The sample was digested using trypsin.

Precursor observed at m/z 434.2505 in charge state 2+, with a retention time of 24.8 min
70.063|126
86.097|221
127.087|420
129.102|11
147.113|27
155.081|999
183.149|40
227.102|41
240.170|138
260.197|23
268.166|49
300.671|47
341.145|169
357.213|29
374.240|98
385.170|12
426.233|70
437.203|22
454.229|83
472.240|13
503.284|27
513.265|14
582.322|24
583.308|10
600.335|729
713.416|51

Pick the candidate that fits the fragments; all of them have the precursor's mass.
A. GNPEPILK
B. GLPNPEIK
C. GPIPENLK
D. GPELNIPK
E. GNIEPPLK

Answer: C
b and y ion matches: 2 for A, 5 for B, 10 for C, 4 for D and 2 for E.

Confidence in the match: 0.99
Annotation: 147.113 (y1); 260.197 (y2); 374.240 (y3); 503.284 (y4); 600.335 (y5); 300.671 (y5++); 713.416 (y6); 357.213 (y6++); 155.081 (b2); 268.166 (b3); 129.102 (y1-H2O); 582.322 (y5-H2O); 583.308 (y5-NH3); 127.087 (a2); 240.170 (a3); 227.102 (int(PE)); 341.145 (int(PEN)); 454.229 (int(IPEN)); 86.097 (immonium L/I)